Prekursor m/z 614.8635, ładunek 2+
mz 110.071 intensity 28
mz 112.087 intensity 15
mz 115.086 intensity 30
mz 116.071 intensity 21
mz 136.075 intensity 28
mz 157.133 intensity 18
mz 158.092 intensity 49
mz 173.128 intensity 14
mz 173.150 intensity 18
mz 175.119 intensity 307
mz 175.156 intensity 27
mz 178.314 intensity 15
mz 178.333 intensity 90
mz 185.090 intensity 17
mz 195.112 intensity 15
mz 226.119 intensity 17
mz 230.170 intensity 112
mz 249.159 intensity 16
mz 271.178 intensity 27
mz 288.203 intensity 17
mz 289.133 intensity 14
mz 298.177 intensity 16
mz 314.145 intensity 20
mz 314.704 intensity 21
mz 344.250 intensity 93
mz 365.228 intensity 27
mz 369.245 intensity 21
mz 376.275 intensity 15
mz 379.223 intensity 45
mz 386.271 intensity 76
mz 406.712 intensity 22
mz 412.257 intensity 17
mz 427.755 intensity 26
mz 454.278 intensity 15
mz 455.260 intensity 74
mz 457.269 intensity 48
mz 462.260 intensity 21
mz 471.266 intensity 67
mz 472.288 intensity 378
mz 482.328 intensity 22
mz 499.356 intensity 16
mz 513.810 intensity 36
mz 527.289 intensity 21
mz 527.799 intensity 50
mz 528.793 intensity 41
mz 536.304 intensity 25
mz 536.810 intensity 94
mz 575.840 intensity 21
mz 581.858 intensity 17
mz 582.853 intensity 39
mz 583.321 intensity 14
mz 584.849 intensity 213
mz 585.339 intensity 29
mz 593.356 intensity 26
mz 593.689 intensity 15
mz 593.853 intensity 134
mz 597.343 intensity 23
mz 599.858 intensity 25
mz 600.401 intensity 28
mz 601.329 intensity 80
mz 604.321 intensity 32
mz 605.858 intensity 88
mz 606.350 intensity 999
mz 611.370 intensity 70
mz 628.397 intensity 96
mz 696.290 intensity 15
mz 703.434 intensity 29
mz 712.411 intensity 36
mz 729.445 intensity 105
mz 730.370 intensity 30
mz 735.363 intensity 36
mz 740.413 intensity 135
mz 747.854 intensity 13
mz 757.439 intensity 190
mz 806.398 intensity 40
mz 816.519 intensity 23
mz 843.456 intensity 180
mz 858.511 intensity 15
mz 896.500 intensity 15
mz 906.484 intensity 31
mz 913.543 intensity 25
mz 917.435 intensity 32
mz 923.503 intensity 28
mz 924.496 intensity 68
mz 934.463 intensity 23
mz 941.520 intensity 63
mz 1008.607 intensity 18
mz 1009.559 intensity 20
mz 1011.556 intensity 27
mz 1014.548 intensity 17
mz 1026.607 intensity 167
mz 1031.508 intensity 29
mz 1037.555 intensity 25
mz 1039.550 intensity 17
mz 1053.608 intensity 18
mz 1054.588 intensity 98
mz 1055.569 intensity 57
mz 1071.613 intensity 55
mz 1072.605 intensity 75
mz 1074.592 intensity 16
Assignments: R-NH3 immonium 112.087; y1-NH3 158.092; y1 175.119; internal PS 185.090; intact tag 230.170; y2-NH3 271.178; y2 288.203; internal PSL 298.177; b4 2+ 379.223; b1 386.271; y4-H2O 454.278; y4-NH3 455.260; b6-H2O 2+ 462.260; b6 2+ 471.266; y4 472.288; b2-NH3 482.328; b2 499.356; y5-H2O 583.321; a3 600.401; y5 601.329; precursor-H2O 2+ 605.858; precursor-NH3 2+ 606.350; b3-NH3 611.370; b3 628.397; a4 729.445; y6 730.370; b4-NH3 740.413; b4 757.439; y7 843.456; b6-NH3 924.496; b6 941.520
ID: (tmt)-RLEEPSLR, 99%
PTMs: a TMT 6/10/11-plex tag on the N-terminus
Elemental formula: C50[13C]4H94N15[15N]O16
Monoisotopic mass: 1227.7138 Da
Cleavages seen: 6 of 7
Source protein: Dynamin-1-like protein (DNM1L, O00429)
Species: Homo sapiens

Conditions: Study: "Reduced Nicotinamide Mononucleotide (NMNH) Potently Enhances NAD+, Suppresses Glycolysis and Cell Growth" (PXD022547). Derived from Homo sapiens. Experimental condition: material: cultured cells. Protein cleavage by trypsin. Spectra were acquired by HCD fragmentation; the instrument was Orbitrap Fusion Lumos.